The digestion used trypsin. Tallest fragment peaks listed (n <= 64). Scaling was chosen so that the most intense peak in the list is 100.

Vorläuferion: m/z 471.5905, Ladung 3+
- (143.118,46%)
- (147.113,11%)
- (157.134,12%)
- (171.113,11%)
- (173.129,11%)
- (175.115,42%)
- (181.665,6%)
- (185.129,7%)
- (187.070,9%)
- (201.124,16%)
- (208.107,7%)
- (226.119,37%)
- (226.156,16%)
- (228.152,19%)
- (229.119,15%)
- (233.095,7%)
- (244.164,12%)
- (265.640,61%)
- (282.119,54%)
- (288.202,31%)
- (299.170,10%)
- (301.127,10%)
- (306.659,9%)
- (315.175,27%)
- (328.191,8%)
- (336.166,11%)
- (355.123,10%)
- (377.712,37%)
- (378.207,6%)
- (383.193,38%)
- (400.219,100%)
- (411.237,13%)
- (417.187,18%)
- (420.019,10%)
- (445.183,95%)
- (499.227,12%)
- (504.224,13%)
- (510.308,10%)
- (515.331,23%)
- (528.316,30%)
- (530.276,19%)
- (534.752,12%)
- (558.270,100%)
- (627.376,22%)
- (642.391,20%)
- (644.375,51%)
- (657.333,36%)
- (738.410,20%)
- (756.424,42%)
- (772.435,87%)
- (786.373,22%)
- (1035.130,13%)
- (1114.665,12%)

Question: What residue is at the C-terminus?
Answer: V (valine).

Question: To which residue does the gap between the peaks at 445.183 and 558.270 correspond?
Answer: For a gap of 113.087, the match is leucine or isoleucine (L/I), with residue mass 113.084.

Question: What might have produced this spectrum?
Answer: SGHYIVEVKPQGV
Confidence: 99%
Alternative assignments: none in contention

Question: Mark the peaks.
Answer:
  201.124 internal VE-CO
  226.119 internal PQ
  226.156 internal KP
  229.119 internal VE
  282.119 b_3+
  301.127 internal HY
  383.193 y_4-NH3+
  400.219 y_4+
  411.237 internal KPQG
  417.187 a_4+
  445.183 b_4+
  528.316 y_5+
  558.270 b_5+
  627.376 y_6+
  657.333 b_6+
  738.410 y_7-H2O+
  756.424 y_7+
  786.373 b_7+

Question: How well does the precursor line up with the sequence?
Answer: Theoretical m/z 471.5893; mass error +2.6 ppm.